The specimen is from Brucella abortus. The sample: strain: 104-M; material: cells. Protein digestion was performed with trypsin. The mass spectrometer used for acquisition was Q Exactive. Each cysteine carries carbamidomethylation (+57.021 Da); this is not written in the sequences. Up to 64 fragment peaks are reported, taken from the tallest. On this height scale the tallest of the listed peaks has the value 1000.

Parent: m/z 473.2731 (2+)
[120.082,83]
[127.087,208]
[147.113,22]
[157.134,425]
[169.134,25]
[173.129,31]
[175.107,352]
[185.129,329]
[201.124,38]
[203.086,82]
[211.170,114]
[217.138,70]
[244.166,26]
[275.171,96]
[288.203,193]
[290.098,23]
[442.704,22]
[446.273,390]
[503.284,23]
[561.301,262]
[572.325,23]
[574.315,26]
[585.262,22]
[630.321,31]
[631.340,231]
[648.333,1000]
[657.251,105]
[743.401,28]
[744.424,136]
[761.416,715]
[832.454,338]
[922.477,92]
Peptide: LAISDSLAR
P(correct): 0.99
Next best: n/a
Modified residues: none | Chemical formula: C40H72N12O14 | Calculated monoisotopic mass: 944.5291 Da | Intensity explained: 65% | Bonds covered: 5 of 8 | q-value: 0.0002 | From protein: DNA primase (dnaG, Q57C31) | Protein positions: 467-475 | Residues whose order the peaks leave open: S6-R9
What each peak is:
[120.082,83] = ?
[127.087,208] = ?
[147.113,22] = ?
[157.134,425] = a2
[169.134,25] = ?
[173.129,31] = IS-28 internal
[175.107,352] = ?
[185.129,329] = b2
[201.124,38] = IS internal
[203.086,82] = ?
[211.170,114] = ?
[217.138,70] = ?
[244.166,26] = ?
[275.171,96] = ?
[288.203,193] = ?
[290.098,23] = SDS internal
[442.704,22] = ?
[446.273,390] = y4
[503.284,23] = ?
[561.301,262] = y5
[572.325,23] = ?
[574.315,26] = ?
[585.262,22] = ?
[630.321,31] = y6-18
[631.340,231] = ?
[648.333,1000] = y6
[657.251,105] = ?
[743.401,28] = y7-18
[744.424,136] = ?
[761.416,715] = y7
[832.454,338] = y8
[922.477,92] = ?
Probably mixed in: AMLGALDAGK (2+, m/z 473.76): 147.11: y1 | 203.09: b2 | 275.17: y3 | 503.28: y5 | 631.34: y7 | 744.42: y8